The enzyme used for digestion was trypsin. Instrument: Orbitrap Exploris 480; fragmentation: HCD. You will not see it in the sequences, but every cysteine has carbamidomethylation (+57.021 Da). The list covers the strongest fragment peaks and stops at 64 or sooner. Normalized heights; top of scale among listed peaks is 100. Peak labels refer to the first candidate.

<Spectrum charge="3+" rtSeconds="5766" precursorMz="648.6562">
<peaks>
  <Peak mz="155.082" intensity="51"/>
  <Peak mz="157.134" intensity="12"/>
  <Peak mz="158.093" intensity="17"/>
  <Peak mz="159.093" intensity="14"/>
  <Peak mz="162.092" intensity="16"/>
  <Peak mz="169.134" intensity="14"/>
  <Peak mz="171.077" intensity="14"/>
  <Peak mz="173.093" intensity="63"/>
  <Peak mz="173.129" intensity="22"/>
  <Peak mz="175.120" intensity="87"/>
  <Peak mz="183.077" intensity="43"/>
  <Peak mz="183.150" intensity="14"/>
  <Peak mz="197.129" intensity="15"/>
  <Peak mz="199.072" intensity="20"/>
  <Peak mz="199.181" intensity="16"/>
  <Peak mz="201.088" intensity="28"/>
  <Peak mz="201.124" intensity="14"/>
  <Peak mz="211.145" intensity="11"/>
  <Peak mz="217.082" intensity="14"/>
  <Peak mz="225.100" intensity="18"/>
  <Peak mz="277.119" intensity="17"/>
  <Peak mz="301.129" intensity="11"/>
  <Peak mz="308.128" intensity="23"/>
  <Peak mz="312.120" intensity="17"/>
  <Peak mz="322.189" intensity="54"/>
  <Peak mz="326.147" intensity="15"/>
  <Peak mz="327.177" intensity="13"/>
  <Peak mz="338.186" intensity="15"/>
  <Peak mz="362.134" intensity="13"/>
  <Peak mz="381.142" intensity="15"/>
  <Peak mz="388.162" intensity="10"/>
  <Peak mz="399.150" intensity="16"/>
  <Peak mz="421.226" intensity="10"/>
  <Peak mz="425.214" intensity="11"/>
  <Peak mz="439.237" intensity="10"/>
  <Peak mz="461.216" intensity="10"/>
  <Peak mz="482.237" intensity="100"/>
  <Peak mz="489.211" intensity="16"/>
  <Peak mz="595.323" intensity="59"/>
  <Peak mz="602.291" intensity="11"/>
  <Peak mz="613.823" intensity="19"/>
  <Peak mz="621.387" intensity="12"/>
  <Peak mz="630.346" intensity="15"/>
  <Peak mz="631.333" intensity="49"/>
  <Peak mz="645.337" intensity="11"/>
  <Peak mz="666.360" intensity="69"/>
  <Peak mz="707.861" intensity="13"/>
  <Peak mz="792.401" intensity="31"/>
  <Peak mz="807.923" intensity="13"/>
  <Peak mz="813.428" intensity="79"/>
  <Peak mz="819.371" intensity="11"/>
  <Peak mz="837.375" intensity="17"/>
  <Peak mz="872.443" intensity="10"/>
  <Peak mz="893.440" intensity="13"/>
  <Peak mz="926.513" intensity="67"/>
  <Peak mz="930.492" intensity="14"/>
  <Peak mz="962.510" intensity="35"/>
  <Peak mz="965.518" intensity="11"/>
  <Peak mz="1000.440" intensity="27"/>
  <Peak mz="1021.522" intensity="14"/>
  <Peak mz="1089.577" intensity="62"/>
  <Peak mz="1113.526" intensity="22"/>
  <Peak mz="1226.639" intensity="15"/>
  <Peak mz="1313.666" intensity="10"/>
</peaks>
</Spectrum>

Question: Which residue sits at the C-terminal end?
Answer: R (arginine).

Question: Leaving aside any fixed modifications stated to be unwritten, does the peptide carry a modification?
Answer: No.

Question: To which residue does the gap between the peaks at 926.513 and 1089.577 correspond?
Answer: The spacing comes out at 163.064. That corresponds to tyrosine (Y), residue mass 163.063.

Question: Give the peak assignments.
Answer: 482.237 [y4]; 175.120 [y1]; 813.428 [y7]; 666.360 [y6]; 926.513 [y8]; 173.093 [a2]; 1089.577 [y9]; 595.323 [y5]; 183.077 [b2-H2O]; 201.088 [b2]; 1000.440 [b9-H2O]; 308.128 [int. GSY]; 173.129 [int. SI-CO]; 1113.526 [b10-H2O]; 199.072 [int. ES-H2O]; 613.823 [y10^2]; 225.100 [int. SH]; 158.093 [y1-NH3]; 837.375 [b8-H2O]; 312.120 [b3-H2O]; 489.211 [int. TSHY]; 399.150 [b4-H2O]; 326.147 [int. TSH]; 1226.639 [y10]; 338.186 [y2]; 201.124 [int. SI]; 217.082 [int. ES]; 807.923 [y14^2]; 707.861 [y12^2]; 301.129 [int. HY]; 425.214 [y3]; 872.443 [y15^2]; 1313.666 [y11]; 388.162 [int. SHY]

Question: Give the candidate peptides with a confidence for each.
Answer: {"EAESITSHYLFALGSYR": "99%"}

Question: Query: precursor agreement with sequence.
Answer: The expected m/z is 648.6548, making the error +2.2 ppm.